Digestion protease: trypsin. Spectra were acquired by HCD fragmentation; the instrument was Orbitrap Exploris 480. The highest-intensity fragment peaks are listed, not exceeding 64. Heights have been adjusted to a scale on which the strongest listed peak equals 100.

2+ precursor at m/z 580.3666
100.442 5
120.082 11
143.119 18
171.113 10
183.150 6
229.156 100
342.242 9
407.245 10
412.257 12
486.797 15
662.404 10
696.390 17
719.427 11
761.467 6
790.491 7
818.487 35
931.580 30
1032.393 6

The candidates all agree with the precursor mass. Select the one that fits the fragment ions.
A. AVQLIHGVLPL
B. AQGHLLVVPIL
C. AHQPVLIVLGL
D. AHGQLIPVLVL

Choice A, AVQLIHGVLPL. For the b and y ions, the match counts are 8 for A, 3 for B, 0 for C and 0 for D.

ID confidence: 99%
Fragment assignments: 143.119 [a2], 171.113 [b2], 229.156 [y2], 342.242 [y3], 407.245 [int(IHGV)], 412.257 [b4], 486.797 [y9-NH3++], 662.404 [b6], 719.427 [b7], 818.487 [b8], 931.580 [b9]